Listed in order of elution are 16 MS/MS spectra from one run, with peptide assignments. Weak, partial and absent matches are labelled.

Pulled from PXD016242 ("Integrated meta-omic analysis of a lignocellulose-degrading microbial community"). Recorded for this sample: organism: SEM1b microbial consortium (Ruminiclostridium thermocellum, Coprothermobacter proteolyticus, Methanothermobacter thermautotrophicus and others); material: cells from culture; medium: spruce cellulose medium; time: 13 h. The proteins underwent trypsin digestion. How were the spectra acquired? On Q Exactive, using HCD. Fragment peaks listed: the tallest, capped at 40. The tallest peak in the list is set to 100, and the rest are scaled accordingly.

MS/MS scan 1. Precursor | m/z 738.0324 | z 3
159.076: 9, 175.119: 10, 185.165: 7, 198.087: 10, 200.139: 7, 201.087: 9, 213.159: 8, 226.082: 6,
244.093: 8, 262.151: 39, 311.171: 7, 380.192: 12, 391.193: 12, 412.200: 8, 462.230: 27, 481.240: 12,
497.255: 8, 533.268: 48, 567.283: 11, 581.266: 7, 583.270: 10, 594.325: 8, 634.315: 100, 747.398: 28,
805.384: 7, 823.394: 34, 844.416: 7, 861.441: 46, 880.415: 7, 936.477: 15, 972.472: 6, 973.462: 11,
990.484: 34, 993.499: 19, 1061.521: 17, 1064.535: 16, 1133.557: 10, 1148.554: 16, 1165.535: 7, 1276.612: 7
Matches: {"LEHTINN(+0.98)LGASAENLTAAESR": "60%", "LEHTIN(+0.98)NLGASAENLTAAESR": "35%"}
Matched peaks for the first candidate:
internal AS	159.076
y1	175.119
internal AE	201.087
internal EN-H2O	226.082
internal EN	244.093
y2	262.151
b3	380.192
y3	391.193
b7²⁺	412.200
y4	462.230
b4	481.240
b9²⁺	497.255
y5	533.268
b11-H2O²⁺	567.283
b5	594.325
y6	634.315
y7	747.398
b7-H2O	805.384
b7	823.394
y8-NH3	844.416
y8	861.441
b8	936.477
y9-H2O	972.472
y9-NH3	973.462
y9	990.484
b9	993.499
y10	1061.521
b10	1064.535
b11-H2O	1133.557
y11	1148.554
y13	1276.612

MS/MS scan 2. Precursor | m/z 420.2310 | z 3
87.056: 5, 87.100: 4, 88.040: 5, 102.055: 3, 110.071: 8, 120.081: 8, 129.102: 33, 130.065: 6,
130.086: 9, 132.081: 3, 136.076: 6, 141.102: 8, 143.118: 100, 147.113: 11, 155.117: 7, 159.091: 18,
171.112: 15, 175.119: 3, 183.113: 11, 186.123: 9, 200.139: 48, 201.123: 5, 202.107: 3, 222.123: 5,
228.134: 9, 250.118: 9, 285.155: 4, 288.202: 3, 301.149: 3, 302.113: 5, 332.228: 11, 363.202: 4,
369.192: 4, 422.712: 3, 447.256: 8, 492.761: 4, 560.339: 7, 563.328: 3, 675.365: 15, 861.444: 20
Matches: {"GINLWDIN(+0.98)GKK": "99%"}
PTMs: deamidation on N8; Error: -0.4 ppm; Share of listed intensity explained: 76%
Matched peaks:
immonium N	87.056
immonium D	88.040
y1-H2O	129.102
y1-NH3	130.086
a2	143.118
y1	147.113
immonium W	159.091
b2	171.112
internal GK	186.123
internal IN-CO	200.139
internal IN	228.134
b3	285.155
internal N(+0.98)GK	301.149
internal WD	302.113
y3	332.228
y7-NH3²⁺	422.712
y4	447.256
y5	560.339
y6	675.365
y7	861.444

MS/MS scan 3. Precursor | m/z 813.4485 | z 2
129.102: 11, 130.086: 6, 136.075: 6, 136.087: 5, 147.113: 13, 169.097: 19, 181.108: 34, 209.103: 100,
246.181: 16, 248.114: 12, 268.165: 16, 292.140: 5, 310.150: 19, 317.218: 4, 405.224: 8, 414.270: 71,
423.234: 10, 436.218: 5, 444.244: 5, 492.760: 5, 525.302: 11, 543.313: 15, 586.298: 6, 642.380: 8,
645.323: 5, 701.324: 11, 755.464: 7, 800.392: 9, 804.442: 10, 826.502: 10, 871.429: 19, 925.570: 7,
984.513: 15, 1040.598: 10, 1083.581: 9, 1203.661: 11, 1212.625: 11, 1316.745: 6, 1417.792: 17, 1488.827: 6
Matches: no reliable match

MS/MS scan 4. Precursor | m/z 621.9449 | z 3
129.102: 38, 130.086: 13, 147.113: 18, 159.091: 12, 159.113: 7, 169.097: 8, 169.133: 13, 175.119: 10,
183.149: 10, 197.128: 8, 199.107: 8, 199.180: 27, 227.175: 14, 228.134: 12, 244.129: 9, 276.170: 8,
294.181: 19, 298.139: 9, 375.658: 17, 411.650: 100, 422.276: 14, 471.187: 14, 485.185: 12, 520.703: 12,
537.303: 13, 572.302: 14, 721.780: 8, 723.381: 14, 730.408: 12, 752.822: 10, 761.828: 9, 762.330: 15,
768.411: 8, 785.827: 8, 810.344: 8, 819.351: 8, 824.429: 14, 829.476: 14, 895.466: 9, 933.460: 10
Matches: {"AGVNPETDFATWDKFK, carrying a calcium ion in place of two protons (+37.947 Da) at an undetermined site": "90%"}
Matched peaks:
y1-H2O	129.102
y1-NH3	130.086
y1	147.113
immonium W	159.091
b3	228.134
y2-H2O	276.170
y2	294.181
y3	422.276
y4	537.303
y5	723.381
y12-H2O²⁺	752.822
y12²⁺	761.828
y12²⁺+i	762.330
b14²⁺	785.827
y13-NH3²⁺	810.344
y6	824.429
y7	895.466

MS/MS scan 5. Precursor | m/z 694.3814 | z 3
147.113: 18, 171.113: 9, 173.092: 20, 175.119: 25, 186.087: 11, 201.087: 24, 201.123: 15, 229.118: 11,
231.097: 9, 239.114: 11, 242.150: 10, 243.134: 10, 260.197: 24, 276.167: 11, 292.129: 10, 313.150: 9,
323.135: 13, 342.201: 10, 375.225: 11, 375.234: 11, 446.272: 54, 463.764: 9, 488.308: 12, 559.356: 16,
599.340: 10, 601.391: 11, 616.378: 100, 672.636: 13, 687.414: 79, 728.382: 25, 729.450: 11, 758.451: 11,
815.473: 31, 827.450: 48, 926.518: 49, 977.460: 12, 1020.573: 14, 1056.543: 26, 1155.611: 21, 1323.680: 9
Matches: {"KIEDIEVVVN(-17.03)GSGAAGIAVTR": "70%"}
Matched peaks:
internal GI	171.113
y1	175.119
internal VT	201.123
internal DI	229.118
internal AGI	242.150
internal IE	243.134
y2	276.167
internal IEV	342.201
y3	375.234
y4	446.272
b8²⁺	463.764
y5	559.356
b5	599.340
y6	616.378
y7	687.414
b6	728.382
y8	758.451
y9	815.473
b7	827.450
b8	926.518
y12	1056.543
y13	1155.611
b13	1323.680

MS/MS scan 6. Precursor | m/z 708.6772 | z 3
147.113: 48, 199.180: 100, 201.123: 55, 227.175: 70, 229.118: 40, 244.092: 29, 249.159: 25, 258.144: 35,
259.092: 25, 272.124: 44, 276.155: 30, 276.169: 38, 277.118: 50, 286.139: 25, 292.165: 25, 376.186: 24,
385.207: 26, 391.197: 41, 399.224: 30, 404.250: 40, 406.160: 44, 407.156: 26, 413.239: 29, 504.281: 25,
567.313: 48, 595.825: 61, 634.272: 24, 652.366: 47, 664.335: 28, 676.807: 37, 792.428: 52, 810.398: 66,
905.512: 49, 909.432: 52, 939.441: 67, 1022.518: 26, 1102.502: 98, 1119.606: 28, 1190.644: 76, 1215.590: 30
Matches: {"FKDIFQ(+0.98)EIYENEYKEK": "95%"}
PTMs: deamidation on Q6; Error: -0.1 ppm; Share of listed intensity explained: 43%
Matched peaks:
y1	147.113
y2-H2O	258.144
y2	276.155
b2	276.169
internal DIF	376.186
b3	391.197
y3	404.250
internal FQ(+0.98)E	406.160
internal YEN	407.156
b4	504.281
y4	567.313
y6	810.398
b7	909.432
y7	939.441
b8	1022.518
y8	1102.502
y9	1215.590

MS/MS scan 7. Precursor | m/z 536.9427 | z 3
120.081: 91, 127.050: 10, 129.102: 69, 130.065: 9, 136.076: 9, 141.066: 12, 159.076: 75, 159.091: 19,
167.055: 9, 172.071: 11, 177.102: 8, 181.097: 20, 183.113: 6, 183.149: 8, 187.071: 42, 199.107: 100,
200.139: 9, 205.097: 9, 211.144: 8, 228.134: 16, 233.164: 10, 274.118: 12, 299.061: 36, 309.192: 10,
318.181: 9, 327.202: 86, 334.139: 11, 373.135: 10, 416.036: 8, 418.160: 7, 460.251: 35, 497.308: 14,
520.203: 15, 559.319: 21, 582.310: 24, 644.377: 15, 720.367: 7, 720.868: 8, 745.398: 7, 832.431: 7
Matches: {"DAEGFINLFGLPM(+57.02)K": "30%"}
Matched peaks:
immonium F	120.081
y1-H2O	129.102
a2	159.076
b2	187.071
internal GFI	318.181
internal EGF	334.139
b4	373.135
b5	520.203

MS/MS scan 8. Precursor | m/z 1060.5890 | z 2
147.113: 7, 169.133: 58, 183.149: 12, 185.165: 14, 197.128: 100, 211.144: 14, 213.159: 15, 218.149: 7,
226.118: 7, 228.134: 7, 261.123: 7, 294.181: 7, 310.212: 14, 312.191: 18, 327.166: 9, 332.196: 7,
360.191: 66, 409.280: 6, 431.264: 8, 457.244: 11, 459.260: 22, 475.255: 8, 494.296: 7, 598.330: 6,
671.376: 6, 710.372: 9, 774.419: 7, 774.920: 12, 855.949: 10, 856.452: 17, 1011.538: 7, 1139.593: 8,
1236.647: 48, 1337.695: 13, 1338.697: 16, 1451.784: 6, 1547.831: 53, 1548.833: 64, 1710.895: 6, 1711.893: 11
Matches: {"VIPVYPITPQTSISEYLAK selected as M+1": "99%"}
PTMs: none; Share of listed intensity explained: 65%
Matched peaks:
y1	147.113
a2	185.165
b2	213.159
y2	218.149
internal PIT-H2O	294.181
b3	310.212
internal PIT	312.191
internal TPQ	327.166
internal PVY	360.191
b4	409.280
internal PVYP	457.244
internal YPIT	475.255
y4	494.296
internal PVYPIT	671.376
y6	710.372
y14²⁺	774.419
y14²⁺+i	774.920
y15²⁺	855.949
y15²⁺+i	856.452
y9	1011.538
y10	1139.593
y11	1236.647
y12	1337.695
y12+i	1338.697
y14	1547.831
y14+i	1548.833
y15	1710.895
y15+i	1711.893

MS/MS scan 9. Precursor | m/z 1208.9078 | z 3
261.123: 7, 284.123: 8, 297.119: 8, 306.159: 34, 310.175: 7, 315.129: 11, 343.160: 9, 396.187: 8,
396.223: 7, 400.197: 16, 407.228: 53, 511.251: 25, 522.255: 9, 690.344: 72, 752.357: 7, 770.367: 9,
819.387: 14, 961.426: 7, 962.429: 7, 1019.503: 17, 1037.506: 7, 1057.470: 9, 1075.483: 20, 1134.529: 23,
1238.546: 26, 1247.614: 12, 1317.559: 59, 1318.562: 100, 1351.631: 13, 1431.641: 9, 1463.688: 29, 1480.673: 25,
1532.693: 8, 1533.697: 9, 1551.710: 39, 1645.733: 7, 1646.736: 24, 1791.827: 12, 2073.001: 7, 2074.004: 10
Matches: {"VHYPYDQTAYLEAPAINDVSEIDSLEPADPYK selected as M+1": "98%"}
PTMs: none; Share of listed intensity explained: 61%
Matched peaks:
internal YP	261.123
internal PAD	284.123
y2	310.175
internal IND	343.160
internal PAIN	396.223
b3	400.197
y3	407.228
internal PAIND	511.251
y4	522.255
y6	690.344
y7	819.387
y9	1019.503
b9-H2O	1057.470
b9	1075.483
y10	1134.529
b10	1238.546
y11	1247.614
b11	1351.631
y13	1463.688
b12	1480.673
b13-H2O	1533.697
b13	1551.710
y16	1791.827
y19	2073.001
y19+i	2074.004

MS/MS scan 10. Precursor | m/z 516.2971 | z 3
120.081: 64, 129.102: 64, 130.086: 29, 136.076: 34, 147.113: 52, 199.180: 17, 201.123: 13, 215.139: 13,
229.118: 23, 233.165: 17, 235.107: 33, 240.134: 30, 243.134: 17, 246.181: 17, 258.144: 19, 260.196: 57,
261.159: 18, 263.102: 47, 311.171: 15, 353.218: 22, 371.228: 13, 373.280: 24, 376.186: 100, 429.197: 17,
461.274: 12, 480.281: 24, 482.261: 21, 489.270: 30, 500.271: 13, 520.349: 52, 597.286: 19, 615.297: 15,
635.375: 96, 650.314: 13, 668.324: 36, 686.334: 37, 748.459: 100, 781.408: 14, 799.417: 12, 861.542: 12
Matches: {"Q(+0.98)KIEDALIDFLLK": "99%"}
PTMs: deamidation on Q1; Error: +2.6 ppm; Share of listed intensity explained: 90%
Matched peaks:
immonium F	120.081
y1-H2O	129.102
y1-NH3	130.086
y1	147.113
internal ID-CO	201.123
internal IE-CO	215.139
internal ID	229.118
internal FL-CO	233.165
internal DF-CO	235.107
b2-H2O	240.134
internal IE	243.134
b2	258.144
y2	260.196
internal FL	261.159
internal DF	263.102
b3-H2O	353.218
b3	371.228
y3	373.280
internal IDF	376.186
internal IEDA	429.197
b4-H2O	482.261
internal LIDF	489.270
b4	500.271
y4	520.349
b5-H2O	597.286
b5	615.297
y5	635.375
b6-H2O	668.324
b6	686.334
y6	748.459
b7-H2O	781.408
b7	799.417
y7	861.542

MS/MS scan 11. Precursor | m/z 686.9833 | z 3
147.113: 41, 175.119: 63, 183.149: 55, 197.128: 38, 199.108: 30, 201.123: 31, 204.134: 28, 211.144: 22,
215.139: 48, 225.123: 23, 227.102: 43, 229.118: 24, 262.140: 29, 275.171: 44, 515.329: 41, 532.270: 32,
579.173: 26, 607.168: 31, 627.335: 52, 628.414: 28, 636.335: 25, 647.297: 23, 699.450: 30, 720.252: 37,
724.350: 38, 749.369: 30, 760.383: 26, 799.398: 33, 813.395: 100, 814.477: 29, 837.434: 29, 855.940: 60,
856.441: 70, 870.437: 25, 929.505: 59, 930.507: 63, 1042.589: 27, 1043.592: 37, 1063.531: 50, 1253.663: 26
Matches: {"GNGPDLIYLPELSFDIDK with an iron(III) ion in place of three protons (+52.911 Da) (unlocalised)": "40%"}
Matched peaks:
y1	147.113
y2	262.140
y9²⁺	532.270
a6	579.173
b6	607.168
b7	720.252
y6	724.350
y7	837.434
y9	1063.531

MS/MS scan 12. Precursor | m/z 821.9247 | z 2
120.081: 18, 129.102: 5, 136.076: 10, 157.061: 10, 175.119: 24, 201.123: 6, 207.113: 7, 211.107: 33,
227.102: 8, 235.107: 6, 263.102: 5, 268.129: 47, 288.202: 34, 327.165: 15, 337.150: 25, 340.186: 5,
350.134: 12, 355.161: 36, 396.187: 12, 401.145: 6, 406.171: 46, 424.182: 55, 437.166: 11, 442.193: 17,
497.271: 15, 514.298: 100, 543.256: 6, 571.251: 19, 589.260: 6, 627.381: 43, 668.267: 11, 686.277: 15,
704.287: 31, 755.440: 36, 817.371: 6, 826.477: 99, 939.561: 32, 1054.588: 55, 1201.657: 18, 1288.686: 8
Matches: {"LN(-17.03)GSSFDIAQLPELR": "75%"}
Matched peaks:
immonium F	120.081
y1	175.119
internal SF-CO	207.113
b2	211.107
internal PE	227.102
internal SF	235.107
internal FD	263.102
b3	268.129
y2	288.202
a4	327.165
b4-H2O	337.150
internal LPE	340.186
internal SFD	350.134
b4	355.161
b5-H2O	424.182
internal SSFD	437.166
b5	442.193
y4-NH3	497.271
y4	514.298
b6-H2O	571.251
b6	589.260
y5	627.381
b7-H2O	686.277
b7	704.287
y6	755.440
b8	817.371
y7	826.477
y8	939.561
y9	1054.588
y10	1201.657
y11	1288.686

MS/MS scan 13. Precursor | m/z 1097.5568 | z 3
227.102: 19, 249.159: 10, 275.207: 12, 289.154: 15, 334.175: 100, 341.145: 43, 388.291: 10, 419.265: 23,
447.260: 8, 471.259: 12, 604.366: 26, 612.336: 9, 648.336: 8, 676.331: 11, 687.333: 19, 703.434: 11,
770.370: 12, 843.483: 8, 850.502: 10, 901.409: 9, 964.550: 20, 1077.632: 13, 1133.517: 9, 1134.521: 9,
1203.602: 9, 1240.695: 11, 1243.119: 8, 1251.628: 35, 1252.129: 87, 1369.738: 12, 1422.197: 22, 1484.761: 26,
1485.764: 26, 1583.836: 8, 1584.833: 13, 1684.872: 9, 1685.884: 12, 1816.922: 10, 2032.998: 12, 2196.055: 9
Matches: {"IGYLPENPPLYTDMTVDEYLNFVSELKK selected as M+2": "80%", "IGYLPEN(+0.98)PPLYTDMTVDEYLNFVSELKK selected as M+1": "20%"}
Matched peaks for the first candidate:
internal PE	227.102
y2	275.207
b3	334.175
internal PEN	341.145
y3	388.291
a4	419.265
b4	447.260
internal PPLY	471.259
y5	604.366
y10-NH3²⁺	612.336
internal PENPPL	648.336
internal PPLYTD	687.333
y6	703.434
b7-NH3	770.370
y7	850.502
y8	964.550
y9	1077.632
y10	1240.695
y21-NH3²⁺	1243.119
y21²⁺	1251.628
y21²⁺+i	1252.129
y11	1369.738
y12	1484.761
y12+i	1485.764
y13	1583.836
y13+i	1584.833
y14	1684.872
y14+i	1685.884

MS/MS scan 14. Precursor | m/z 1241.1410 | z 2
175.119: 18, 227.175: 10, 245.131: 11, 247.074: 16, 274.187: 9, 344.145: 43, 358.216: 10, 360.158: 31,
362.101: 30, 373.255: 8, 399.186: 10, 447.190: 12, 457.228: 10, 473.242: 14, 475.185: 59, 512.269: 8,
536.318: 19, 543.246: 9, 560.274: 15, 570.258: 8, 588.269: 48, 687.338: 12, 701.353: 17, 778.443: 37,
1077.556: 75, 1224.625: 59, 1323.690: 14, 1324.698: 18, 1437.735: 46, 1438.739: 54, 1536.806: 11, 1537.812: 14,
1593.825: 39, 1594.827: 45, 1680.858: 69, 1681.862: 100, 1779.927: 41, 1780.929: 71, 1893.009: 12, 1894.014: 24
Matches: {"LDDMLIVSGVNVFPSDIEYVVR selected as M+1": "99%"}
PTMs: none; Share of listed intensity explained: 96%
Matched peaks:
y1	175.119
internal LI	227.175
internal ML	245.131
internal DM	247.074
y2	274.187
b3	344.145
internal MLI	358.216
internal DML	360.158
internal DDM	362.101
y3	373.255
a4	447.190
internal DMLI	473.242
b4	475.185
y4	536.318
a5	560.274
b5-H2O	570.258
b5	588.269
b6	701.353
y6	778.443
y9	1077.556
y10	1224.625
y11	1323.690
y11+i	1324.698
y12	1437.735
y12+i	1438.739
y13	1536.806
y13+i	1537.812
y14	1593.825
y14+i	1594.827
y15	1680.858
y15+i	1681.862
y16	1779.927
y16+i	1780.929
y17	1893.009
y17+i	1894.014

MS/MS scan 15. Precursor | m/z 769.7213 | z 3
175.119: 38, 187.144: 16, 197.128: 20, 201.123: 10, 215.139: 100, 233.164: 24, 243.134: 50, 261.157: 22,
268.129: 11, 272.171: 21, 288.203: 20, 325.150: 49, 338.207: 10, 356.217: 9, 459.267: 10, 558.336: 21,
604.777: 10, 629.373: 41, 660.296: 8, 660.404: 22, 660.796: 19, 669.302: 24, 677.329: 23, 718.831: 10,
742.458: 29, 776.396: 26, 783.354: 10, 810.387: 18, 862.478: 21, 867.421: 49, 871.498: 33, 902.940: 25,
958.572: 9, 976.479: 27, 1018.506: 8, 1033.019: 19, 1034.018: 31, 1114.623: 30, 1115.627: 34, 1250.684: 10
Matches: {"EILFAPDVVGEEVELAVNGLR + a calcium ion in place of two protons (+37.947 Da) (site open)": "90%"}
Matched peaks:
y1	175.119
a2	215.139
b2	243.134
y2	288.203
b3-H2O	338.207
b3	356.217
y4	459.267
y5	558.336
y6	629.373
y7	742.458
y15-NH3²⁺	810.387
y16²⁺	867.421
y8	871.498
y17²⁺	902.940
y18²⁺	976.479
y19²⁺	1033.019

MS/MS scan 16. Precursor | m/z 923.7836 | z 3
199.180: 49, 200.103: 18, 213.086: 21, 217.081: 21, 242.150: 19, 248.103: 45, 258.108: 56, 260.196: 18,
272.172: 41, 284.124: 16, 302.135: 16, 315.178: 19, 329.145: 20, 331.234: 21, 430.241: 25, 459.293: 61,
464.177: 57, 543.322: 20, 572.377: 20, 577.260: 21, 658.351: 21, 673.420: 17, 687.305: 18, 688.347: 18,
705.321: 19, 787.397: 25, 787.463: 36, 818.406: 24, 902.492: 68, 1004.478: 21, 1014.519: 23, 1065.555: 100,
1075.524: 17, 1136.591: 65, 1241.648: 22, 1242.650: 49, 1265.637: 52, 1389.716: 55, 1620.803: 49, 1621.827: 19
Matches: {"DTGW(+3.99)LQLWAETAQEAYDNTIQAIK": "85%"}
PTMs: oxidation to kynurenine on W4; Error: -0.1 ppm; Share of listed intensity explained: 66%
Matched peaks:
internal AQ	200.103
b2	217.081
internal LQ	242.150
internal GW(+3.99)	248.103
internal QE	258.108
y2	260.196
internal AET-H2O	284.124
internal AET	302.135
internal AQE	329.145
y3	331.234
y4	459.293
b4	464.177
y5	572.377
b5	577.260
y6	673.420
b6-H2O	687.305
y12-H2O²⁺	688.347
b6	705.321
y7	787.463
b7	818.406
y8	902.492
b8	1004.478
y9	1065.555
b9	1075.524
y10	1136.591
y11	1265.637